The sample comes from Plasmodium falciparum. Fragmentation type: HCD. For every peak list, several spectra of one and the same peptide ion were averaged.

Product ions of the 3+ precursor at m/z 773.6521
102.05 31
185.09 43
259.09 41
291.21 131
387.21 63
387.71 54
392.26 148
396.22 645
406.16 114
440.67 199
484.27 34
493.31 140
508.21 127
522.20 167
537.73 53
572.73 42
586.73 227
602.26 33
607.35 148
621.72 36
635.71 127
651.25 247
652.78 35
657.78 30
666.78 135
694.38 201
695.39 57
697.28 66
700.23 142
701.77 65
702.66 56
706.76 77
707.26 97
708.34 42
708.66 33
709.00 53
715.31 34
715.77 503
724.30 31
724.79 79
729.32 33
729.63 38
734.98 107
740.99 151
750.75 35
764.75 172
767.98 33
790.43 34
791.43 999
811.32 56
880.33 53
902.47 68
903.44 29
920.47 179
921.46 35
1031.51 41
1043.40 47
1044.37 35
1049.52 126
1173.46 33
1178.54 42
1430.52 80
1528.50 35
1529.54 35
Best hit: (+144.10)-RNS(+79.97)DNS(+79.97)YEEEPSNTTK(+144.10)
Estimated confidence: confident
Competing matches: none close
Calculated monoisotopic mass: 2317.9345 Da | Explained intensity: 79% | Backbone bonds with an ion: 10 of 15 | Stretches of unproven order: R1-D4, S6-E8
Fragment ions:
- y6, 791.43
- y6(2+), 396.22
- b10-H3PO4(2+), 715.77
- b9-H3PO4(2+), 651.25
- b8-H3PO4(2+), 586.73
- y5, 694.38
- b6-H3PO4(2+), 440.67
- y7, 920.47
- b10(2+), 764.75
- b7-H3PO4(2+), 522.20
- prec-H3PO4(3+), 740.99
- y2, 392.26
- y4, 607.35
- b9(2+), 700.23
- y3, 493.31
- y1, 291.21
- b8(2+), 635.71
- y8, 1049.52
- b5(2+), 406.16
- b10-H3PO4, 1430.52
- y7-H2O, 902.47
- b4, 697.28
- y6-H2O(2+), 387.21
- y5 iso1, 695.39
- b5, 811.32
- y6-NH3(2+), 387.71
- b6-H3PO4, 880.33
- b7-H3PO4, 1043.40
- internal-PS, 185.09
- y8-H2O, 1031.51
- internal-EE, 259.09
- b10, 1528.50
- b3-H3PO4, 484.27
- prec-NH3(3+), 767.98
- immonium E, 102.05
- y7-NH3, 903.44